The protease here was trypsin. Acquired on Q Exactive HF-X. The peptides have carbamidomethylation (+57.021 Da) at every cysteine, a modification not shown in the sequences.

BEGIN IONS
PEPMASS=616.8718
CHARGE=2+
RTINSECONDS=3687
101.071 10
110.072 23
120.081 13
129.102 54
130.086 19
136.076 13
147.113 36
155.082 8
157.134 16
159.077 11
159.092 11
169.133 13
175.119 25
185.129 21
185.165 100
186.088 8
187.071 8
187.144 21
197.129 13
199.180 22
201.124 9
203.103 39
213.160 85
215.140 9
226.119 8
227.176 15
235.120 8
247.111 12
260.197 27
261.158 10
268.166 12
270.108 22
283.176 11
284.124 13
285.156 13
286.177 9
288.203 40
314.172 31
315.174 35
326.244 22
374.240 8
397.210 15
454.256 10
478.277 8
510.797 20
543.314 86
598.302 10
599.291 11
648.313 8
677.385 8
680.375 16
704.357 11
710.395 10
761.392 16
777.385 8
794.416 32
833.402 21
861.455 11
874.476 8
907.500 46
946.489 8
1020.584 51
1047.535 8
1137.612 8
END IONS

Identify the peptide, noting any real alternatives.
{"VIILNHPGEIK": "99%"}

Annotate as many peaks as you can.
110.07	immonium H
129.10	y1-H2O
130.09	y1-NH3
147.11	y1
155.08	int PG
159.08	int GE-CO
185.17	a2
187.07	int GE
199.18	int II-CO
213.16	b2
227.18	int II
235.12	int HP
260.20	y2
284.12	int PGE
326.24	b3
397.21	int PGEI
454.26	y8++
478.28	b9-H2O++
510.80	y9++
543.31	y5
680.38	y6
777.39	y7-NH3
794.42	y7
907.50	y8
1020.58	y9

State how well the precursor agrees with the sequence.
Taking 616.8717 as the calculated m/z, the error equals +0.2 ppm.